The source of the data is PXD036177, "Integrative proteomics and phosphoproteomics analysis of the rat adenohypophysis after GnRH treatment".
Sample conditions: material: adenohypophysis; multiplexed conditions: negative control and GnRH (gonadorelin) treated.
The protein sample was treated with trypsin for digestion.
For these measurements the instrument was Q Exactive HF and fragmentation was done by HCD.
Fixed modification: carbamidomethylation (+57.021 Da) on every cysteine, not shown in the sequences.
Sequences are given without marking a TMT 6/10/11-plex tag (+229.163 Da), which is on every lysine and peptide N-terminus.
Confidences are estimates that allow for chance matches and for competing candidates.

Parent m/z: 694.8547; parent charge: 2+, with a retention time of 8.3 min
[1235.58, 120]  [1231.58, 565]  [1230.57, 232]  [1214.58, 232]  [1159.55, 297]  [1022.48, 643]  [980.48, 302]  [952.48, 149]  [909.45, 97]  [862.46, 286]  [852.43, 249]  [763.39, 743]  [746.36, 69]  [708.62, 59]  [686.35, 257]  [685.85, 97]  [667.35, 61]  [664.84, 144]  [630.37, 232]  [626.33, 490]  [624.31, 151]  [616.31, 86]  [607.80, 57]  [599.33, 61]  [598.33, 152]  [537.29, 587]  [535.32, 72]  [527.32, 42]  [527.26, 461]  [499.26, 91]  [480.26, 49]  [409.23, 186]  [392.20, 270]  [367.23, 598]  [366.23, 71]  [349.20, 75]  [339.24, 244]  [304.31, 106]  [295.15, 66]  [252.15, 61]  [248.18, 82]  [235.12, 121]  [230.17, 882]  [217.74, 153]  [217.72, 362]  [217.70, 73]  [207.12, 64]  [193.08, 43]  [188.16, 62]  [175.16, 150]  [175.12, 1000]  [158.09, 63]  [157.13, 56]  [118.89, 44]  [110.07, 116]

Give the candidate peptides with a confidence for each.
HCVPEGAPHR, very high, 99%

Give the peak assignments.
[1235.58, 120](n/a)  [1231.58, 565](n/a)  [1230.57, 232](n/a)  [1214.58, 232](b9)  [1159.55, 297](n/a)  [1022.48, 643](y9)  [980.48, 302](b7)  [952.48, 149](a7)  [909.45, 97](b6)  [862.46, 286](y8)  [852.43, 249](b5)  [763.39, 743](y7)  [746.36, 69](y7-NH3)  [708.62, 59](n/a)  [686.35, 257](precursor-NH3++)  [685.85, 97](precursor-H2O++)  [667.35, 61](n/a)  [664.84, 144](n/a)  [630.37, 232](n/a)  [626.33, 490](b3)  [624.31, 151](n/a)  [616.31, 86](n/a)  [607.80, 57](b9++)  [599.33, 61](n/a)  [598.33, 152](a3)  [537.29, 587](y5)  [535.32, 72](n/a)  [527.32, 42](n/a)  [527.26, 461](b2)  [499.26, 91](a2)  [480.26, 49](y4)  [409.23, 186](y3)  [392.20, 270](y3-NH3)  [367.23, 598](b1)  [366.23, 71](n/a)  [349.20, 75](n/a)  [339.24, 244](a1)  [304.31, 106](n/a)  [295.15, 66](y2-NH3)  [252.15, 61](n/a)  [248.18, 82](n/a)  [235.12, 121](internal PH)  [230.17, 882](tag ion)  [217.74, 153](n/a)  [217.72, 362](n/a)  [217.70, 73](n/a)  [207.12, 64](internal PH-CO)  [193.08, 43](n/a)  [188.16, 62](n/a)  [175.16, 150](n/a)  [175.12, 1000](y1)  [158.09, 63](y1-NH3)  [157.13, 56](n/a)  [118.89, 44](n/a)  [110.07, 116](imm. H)

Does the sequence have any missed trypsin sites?
None.

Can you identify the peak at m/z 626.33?
You are looking at b3 at m/z 626.33, which corresponds to the first 3 residues (HCV), charge 1+.